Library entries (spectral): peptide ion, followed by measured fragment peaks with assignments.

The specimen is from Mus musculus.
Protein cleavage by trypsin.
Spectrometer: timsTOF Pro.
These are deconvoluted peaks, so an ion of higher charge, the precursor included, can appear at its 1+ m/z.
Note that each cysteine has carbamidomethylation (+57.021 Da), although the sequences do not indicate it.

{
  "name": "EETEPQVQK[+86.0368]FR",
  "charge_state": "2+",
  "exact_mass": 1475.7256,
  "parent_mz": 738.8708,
  "masses": [298.092, 325.190, 371.121, 393.155, 453.158, 471.170, 489.185, 536.316, 559.307, 572.299, 601.320, 603.275, 608.350, 664.375, 707.364, 729.838, 730.306, 731.363, 740.851, 755.380, 813.360, 816.331, 988.561, 1033.468, 1049.535, 1099.587, 1117.614, 1155.543, 1182.615, 1218.657, 1247.598, 1272.590, 1374.657, 1449.697, 1458.723, 1476.734],
  "heights": [2, 1, 2, 1, 2, 1, 7, 5, 2, 1, 2, 1, 1, 7, 1, 4, 1, 2, 5, 2, 4, 1, 38, 2, 1, 1, 1, 1, 3, 3, 2, 1, 2, 1, 9, 100],
  "ann": ["", "internal PQV", "", "", "", "b4-H2O", "b4", "y3", "y8++", "", "y9-NH3++", "", "", "y4", "", "", "", "", "", "", "b7", "", "y7", "", "", "y8-H2O", "y8", "b9", "", "y9", "", "", "", "", "", "precursor"]
}
P(correct): 90%

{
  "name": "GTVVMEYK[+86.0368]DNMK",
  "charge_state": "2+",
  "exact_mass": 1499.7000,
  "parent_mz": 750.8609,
  "masses": [203.107, 235.125, 240.131, 241.131, 258.146, 357.214, 389.188, 395.231, 412.258, 417.187, 488.254, 507.224, 586.356, 599.286, 617.292, 620.810, 621.329, 621.809, 644.308, 663.317, 697.818, 699.845, 721.354, 727.865, 729.915, 741.867, 742.352, 742.870, 752.472, 841.408, 884.418, 886.430, 976.477, 994.492, 996.441, 1013.460, 1055.552, 1144.503, 1146.517, 1243.558, 1243.577, 1246.654, 1342.635, 1387.686, 1400.662, 1501.736],
  "heights": [1, 2, 2, 2, 2, 4, 2, 1, 2, 1, 3, 2, 1, 2, 3, 1, 2, 1, 1, 1, 2, 1, 6, 2, 1, 2, 3, 3, 1, 1, 8, 6, 2, 2, 1, 19, 1, 23, 4, 7, 2, 3, 2, 2, 1, 100],
  "ann": ["", "", "b3-H2O", "", "b3", "b4", "", "", "", "", "b5", "y4", "", "b6-H2O", "b6", "", "", "", "", "", "", "", "y5", "", "", "", "", "", "", "", "y6", "", "b8-H2O", "b8", "y7-NH3", "y7", "", "y8", "", "", "y9", "", "y10", "", "", ""]
}
P(correct): 90%

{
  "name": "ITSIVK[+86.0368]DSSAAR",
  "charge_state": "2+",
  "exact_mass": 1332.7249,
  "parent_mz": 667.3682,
  "masses": [284.160, 302.172, 387.262, 397.244, 401.242, 415.255, 416.256, 460.242, 486.329, 491.254, 514.325, 606.285, 615.376, 710.449, 728.455, 820.417, 829.442, 877.458, 919.484, 958.476, 973.437, 1032.572, 1034.578, 1057.540, 1101.595, 1119.597, 1220.646, 1222.661, 1229.628, 1297.709, 1315.723, 1333.730],
  "heights": [3, 1, 1, 4, 2, 2, 2, 2, 1, 4, 5, 14, 2, 3, 4, 29, 1, 1, 19, 2, 1, 6, 1, 3, 3, 20, 6, 1, 1, 4, 13, 100],
  "ann": ["b3-H2O", "b3", "a4", "b4-H2O", "internal TSIV", "b4", "", "y8++", "a5", "y5", "b5", "y6", "", "b6-H2O", "b6", "y7", "", "", "y8", "", "", "y9", "", "", "y10-H2O", "y10", "y11", "", "", "", "", "precursor"]
}
P(correct): 90%